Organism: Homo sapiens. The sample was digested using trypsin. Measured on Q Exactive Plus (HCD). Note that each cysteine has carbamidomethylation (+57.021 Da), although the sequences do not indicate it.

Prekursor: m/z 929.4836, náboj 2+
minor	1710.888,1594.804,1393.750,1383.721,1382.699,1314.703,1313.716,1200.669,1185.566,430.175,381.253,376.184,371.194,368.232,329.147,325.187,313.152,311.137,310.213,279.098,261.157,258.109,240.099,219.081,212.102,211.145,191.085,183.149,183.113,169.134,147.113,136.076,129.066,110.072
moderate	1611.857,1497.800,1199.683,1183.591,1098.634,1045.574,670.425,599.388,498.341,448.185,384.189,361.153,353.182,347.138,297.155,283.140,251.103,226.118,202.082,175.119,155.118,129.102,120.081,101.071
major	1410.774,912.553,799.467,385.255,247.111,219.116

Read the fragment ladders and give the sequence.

Precursor record: m/z 929.4836 | charge 2+ | neutral mass 1856.953 Da.

y series, read from the C-terminus, beginning at water plus a proton (19.018):
y1 175.119: +156.101 = R
y3 385.255: +210.136 = perhaps L/I + P (order unknown)
y4 498.341: +113.086 = L/I
y5 599.388: +101.047 = T
y6 670.425: +71.037 = A
y7 799.467: +129.042 = E
y8 912.553: +113.086 = L/I
y9 1098.634: +186.081 = W
y10 1199.683: +101.049 = T
y11 1313.716: +114.033 = N
y12 1410.774: +97.058 = P
y13 1497.800: +87.026 = S
y14 1611.857: +114.057 = N
Going from the last y ion to the whole peptide (MH+): 246.10 = perhaps M(+15.99) + V (order unknown)

Starting from a proton (1.007), the b series reads from the N-terminus:
b2 247.111: +246.104 = perhaps M(+15.99) + V (order unknown)
b3 361.153: +114.042 = N
b4 448.185: +87.032 = S

Sequence with mass gaps: (246.104 Da)NSPNTWLEATL(210.136 Da)R. L stands for leucine or isoleucine, which have the same mass.

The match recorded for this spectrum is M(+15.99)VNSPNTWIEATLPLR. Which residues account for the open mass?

M(+15.99)V accounts for the 246.104 gap (calc. 246.104).
PL accounts for the 210.136 gap (calc. 210.137).
The whole peptide comes to 1856.945 Da, against 1856.953 measured.

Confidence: 0.99
Marked peaks:
175.119,y(1)
183.113,b(2)-64
183.149,LP-28 internal
202.082,NS internal
211.145,LP internal
212.102,PN internal
219.116,a(2)
247.111,b(2)
297.155,b(3)-64
313.152,PNT internal
361.153,b(3)
368.232,y(3)-17
384.189,b(4)-64
385.255,y(3)
430.175,b(4)-18
448.185,b(4)
498.341,y(4)
599.388,y(5)
670.425,y(6)
799.467,y(7)
912.553,y(8)
1098.634,y(9)
1199.683,y(10)
1313.716,y(11)
1393.750,y(12)-17
1410.774,y(12)
1497.800,y(13)
1594.804,y(14)-17
1611.857,y(14)